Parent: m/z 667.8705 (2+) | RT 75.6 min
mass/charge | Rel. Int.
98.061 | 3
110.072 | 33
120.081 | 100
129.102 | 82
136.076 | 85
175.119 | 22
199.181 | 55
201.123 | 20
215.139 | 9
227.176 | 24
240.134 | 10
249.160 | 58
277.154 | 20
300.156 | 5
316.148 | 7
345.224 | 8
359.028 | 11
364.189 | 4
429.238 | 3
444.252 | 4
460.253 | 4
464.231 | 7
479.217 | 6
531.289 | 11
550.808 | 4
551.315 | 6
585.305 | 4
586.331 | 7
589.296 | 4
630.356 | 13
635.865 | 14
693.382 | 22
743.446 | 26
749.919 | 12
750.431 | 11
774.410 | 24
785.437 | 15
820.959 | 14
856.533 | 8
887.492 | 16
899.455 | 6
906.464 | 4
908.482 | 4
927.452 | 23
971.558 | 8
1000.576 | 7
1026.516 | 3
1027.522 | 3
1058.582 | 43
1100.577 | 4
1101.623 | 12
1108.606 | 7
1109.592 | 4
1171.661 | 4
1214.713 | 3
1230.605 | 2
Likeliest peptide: YLSDILVNEIR
How sure: 0.99
Calculated mass: 1333.7242 Da
Matched intensity: 35%
Bonds covered: 8 of 10
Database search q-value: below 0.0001
Protein: Mcf.2 transforming sequence (Mcf2, Q8BLE2)
Precursor neutral mass: 1333.726 Da
Residues the ladder does not order: N8-I10
Labelled peaks:
ion	m/z
imm(Y)	136.076
a2	249.160
y9	1058.582
y6	743.446
y1	175.119
b2	277.154
y5	630.356
y4	531.289
y7	856.533
y8	971.558
internal LSD	316.148
y10^2	586.331
b4	479.217
y10	1171.661
b3	364.189
internal LSDI	429.238

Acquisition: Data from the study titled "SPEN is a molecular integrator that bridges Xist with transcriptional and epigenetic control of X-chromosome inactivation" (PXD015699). Sample species: Mus musculus. Experimental condition: material: nuclear extract; extract: GFP-trap immunoprecipitate. Digestion was done with trypsin. The peptide ions were fragmented by HCD; the mass spectrometer was Q Exactive HF-X.